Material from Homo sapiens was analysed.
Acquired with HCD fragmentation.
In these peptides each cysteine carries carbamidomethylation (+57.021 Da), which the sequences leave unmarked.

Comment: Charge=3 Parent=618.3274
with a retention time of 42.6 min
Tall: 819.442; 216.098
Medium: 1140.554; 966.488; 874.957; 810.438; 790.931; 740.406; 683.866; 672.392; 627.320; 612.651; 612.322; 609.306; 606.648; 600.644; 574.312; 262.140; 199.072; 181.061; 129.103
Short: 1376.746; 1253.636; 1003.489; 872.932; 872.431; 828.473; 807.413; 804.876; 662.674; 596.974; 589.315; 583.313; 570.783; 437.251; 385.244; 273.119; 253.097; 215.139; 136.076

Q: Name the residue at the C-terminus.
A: It is aspartate (D).

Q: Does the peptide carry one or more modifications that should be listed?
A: No, none to report.

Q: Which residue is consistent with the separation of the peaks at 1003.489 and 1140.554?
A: Difference 137.065, in line with histidine (H) (residue mass 137.059).

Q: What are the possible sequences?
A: SQGTLIIHSEDPLTVKD (prob. 0.99)

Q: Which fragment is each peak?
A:
- b2-NH3, 199.07
- TL internal, 215.14
- b2, 216.10
- y2, 262.14
- b3, 273.12
- GTLI internal, 385.24
- y10++, 570.78
- b6-NH3, 583.31
- y16+++, 589.32
- precursor-H2O+++, 612.32
- precursor-NH3+++, 612.65
- y11++, 627.32
- y6, 672.39
- y12++, 683.87
- y13++, 740.41
- y14++, 790.93
- y15-H2O++, 810.44
- y15++, 819.44
- y16-NH3++, 874.96
- y9, 1003.49
- y10, 1140.55
- y11, 1253.64